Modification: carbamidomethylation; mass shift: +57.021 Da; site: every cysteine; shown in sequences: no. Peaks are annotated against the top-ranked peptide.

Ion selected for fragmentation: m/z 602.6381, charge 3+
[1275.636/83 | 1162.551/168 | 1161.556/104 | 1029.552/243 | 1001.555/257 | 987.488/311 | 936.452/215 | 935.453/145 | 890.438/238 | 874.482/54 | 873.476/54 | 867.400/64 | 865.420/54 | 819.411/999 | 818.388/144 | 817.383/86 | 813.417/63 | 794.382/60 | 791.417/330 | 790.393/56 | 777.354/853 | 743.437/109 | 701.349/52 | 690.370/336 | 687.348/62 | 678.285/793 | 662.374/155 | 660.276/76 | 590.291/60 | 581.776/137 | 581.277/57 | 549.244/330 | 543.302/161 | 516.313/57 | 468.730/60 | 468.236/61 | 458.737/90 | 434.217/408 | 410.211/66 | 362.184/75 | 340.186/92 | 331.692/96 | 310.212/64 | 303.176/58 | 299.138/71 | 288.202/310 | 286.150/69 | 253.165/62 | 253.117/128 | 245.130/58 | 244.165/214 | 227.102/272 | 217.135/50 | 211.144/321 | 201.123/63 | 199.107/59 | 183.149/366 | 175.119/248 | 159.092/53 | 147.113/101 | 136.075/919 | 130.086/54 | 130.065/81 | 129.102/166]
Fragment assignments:
175.119	y1 +R
303.176	y2 +Q
434.217	y3 +M
549.244	y4 +D
678.285	y5 +E
777.354	y6 +V
890.438	y7 +L
987.488	y8 +P
543.302	b4
690.370	b5 +F
819.411	b6 +E
410.211	b6^2+
458.737	b7^2+ +P
1029.552	b8 +L
286.150	y2-17
660.276	y5-18
253.165	b2-17
662.374	a5
791.417	a6
1001.555	a8
183.149	PL-28 internal
199.107	EP-28 internal
211.144	PL internal
227.102	EP internal
310.212	PLV internal
340.186	EPL internal
159.092	immonium W
First choice: LRSWFEPLVEDMQR
ID confidence: 0.99
Alternatives: none found
Modified residues: none
Chemical formula: C81H124N22O23S
Explained intensity: 62%
Cleavages seen: 10 of 13

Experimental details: Peptides were produced with trypsin as the protease.